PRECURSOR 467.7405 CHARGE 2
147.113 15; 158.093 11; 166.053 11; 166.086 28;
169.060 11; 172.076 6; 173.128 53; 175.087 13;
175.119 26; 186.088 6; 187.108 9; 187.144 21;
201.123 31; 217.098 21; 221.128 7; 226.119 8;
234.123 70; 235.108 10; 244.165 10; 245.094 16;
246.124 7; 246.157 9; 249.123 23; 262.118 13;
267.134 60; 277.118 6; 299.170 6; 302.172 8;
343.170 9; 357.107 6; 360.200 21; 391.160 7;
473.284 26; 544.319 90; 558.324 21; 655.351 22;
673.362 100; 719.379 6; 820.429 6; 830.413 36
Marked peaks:
| m/z | ion |
|---|---|
| 175.119 | y1 +R |
| 246.157 | y2 +A |
| 360.200 | y3 +N |
| 473.284 | y4 +L |
| 544.319 | y5 +A |
| 673.362 | y6 +E |
| 820.429 | y7 +F |
| 262.118 | b2 +NF |
| 391.160 | b3 +E |
| 158.093 | y1-NH3 |
| 343.170 | y3-NH3 |
| 655.351 | y6-H2O |
| 245.094 | b2-NH3 |
| 234.123 | a2 |
| 186.088 | NA internal |
| 249.123 | FE-CO internal |
| 277.118 | FE internal |
| 299.170 | ALN internal |
Hits:
#1 NFEALNAR | 99%
Theoretical neutral mass: 933.4668 Da | Precursor mass error: -0.4 ppm | Intensity explained: 54% | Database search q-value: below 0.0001 | Protein's organism: Homo sapiens

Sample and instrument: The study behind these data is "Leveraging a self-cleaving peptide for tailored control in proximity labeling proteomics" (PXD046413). Taxonomy: Homo sapiens. Conditions of this sample: material: cells; extract: streptavidin pull-down of biotinylated proteins. The digest was prepared with trypsin. The peptides were measured on Q Exactive HF. Charge deconvolution was applied to those fragments whose charge was readable.